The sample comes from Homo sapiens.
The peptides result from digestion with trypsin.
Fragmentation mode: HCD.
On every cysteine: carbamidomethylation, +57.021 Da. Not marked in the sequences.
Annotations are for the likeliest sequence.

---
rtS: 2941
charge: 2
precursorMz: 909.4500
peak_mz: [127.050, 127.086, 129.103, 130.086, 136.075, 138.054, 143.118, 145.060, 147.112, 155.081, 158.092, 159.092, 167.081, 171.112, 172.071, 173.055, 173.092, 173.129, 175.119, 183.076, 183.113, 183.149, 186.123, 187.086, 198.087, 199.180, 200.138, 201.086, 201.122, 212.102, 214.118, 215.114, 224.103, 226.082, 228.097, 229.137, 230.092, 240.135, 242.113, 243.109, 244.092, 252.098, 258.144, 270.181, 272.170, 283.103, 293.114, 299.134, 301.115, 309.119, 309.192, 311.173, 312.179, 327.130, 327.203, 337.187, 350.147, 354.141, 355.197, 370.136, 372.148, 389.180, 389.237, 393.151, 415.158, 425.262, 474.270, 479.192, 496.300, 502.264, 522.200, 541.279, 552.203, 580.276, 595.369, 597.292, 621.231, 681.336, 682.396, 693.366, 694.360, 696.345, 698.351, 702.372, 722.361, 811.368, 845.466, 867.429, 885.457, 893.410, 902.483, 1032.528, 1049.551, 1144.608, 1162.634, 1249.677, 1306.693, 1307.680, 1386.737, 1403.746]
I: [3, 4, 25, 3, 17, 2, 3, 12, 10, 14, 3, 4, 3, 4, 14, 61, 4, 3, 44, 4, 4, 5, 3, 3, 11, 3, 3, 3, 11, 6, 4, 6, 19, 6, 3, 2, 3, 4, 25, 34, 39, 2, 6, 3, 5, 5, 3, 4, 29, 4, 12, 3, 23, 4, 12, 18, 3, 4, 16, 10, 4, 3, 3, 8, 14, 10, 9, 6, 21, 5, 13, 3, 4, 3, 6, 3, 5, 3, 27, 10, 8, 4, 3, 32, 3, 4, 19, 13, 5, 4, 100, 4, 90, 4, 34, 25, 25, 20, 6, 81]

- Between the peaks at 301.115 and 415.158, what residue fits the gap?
  Gap: 114.043 | Match: asparagine (N) | Residue mass: 114.043

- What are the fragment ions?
  127.086 is int PG-CO, 136.075 is imm(Y), 143.118 is int VA-CO, 145.060 is a1, 155.081 is int PG, 158.092 is y1-NH3, 171.112 is int VA, 172.071 is int GN, 173.055 is b1, 173.129 is int SL-CO, 175.119 is y1, 183.113 is int SL-H2O, 201.122 is int SL, 212.102 is int NP, 224.103 is int PGS-H2O, 226.082 is b2-H2O, 240.135 is int GSL-H2O, 242.113 is int PGS, 243.109 is int AGN, 244.092 is b2, 258.144 is int GSL, 283.103 is b3-H2O, 301.115 is b3, 312.179 is y2, 355.197 is int PGSL, 415.158 is b4, 425.262 is y3, 496.300 is y4, 502.264 is int PGSLF, 552.203 is b6-NH3, 595.369 is y5, 682.396 is y6, 693.366 is y13-H2O++, 702.372 is y13++, 845.466 is y7, 885.457 is y8-NH3, 902.483 is y8, 1032.528 is y9-NH3, 1049.551 is y9, 1162.634 is y10, 1249.677 is y11, 1306.693 is y12, 1403.746 is y13

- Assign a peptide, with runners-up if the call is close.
  [+43.0058]-EAGNPGSLFGYSVALHR
Reliability: 0.99